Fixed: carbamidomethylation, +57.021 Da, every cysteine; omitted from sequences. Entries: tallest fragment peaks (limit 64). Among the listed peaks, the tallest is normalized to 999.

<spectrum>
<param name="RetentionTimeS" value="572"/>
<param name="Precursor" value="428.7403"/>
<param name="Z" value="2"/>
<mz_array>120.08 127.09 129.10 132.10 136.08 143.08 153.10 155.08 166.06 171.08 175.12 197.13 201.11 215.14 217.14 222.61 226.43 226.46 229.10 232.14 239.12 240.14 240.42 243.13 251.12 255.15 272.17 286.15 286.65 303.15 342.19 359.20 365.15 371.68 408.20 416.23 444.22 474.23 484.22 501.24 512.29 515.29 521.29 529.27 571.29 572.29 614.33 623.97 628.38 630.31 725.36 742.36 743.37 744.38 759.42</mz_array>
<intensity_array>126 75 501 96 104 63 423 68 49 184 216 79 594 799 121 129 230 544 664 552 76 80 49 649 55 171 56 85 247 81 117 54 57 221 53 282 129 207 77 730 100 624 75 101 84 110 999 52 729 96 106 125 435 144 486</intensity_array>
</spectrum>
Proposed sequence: PMIVGSPR
Certainty: 99%
PTMs: none | Elemental formula: C37H65N11O10S | Precursor mass error: +2.8 ppm | Explained intensity: 30% | Cleavages seen: 7 of 7 | Protein match: Myeloid-associated differentiation marker (MYADM, Q96S97) | Protein's organism: Homo sapiens | Neutral mass: 855.466 Da | Cleavage: one end was not made by the enzyme | Order not shown by the fragments: none
Matched peaks:
m/z 175.12: y1
m/z 272.17: y2
m/z 359.20: y3
m/z 416.23: y4
m/z 515.29: y5
m/z 628.38: y6
m/z 759.42: y7
m/z 229.10: b2
m/z 342.19: b3
m/z 255.15: y2-NH3
m/z 201.11: a2

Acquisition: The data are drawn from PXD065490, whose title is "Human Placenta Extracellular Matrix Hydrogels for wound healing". Source species: Homo sapiens. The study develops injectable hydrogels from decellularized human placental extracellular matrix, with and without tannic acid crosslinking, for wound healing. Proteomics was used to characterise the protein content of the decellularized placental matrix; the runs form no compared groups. Sample conditions: material: decellularized placental extracellular matrix. The peptides come from proteins digested with trypsin. Mass spectrometer: Orbitrap Exploris 480.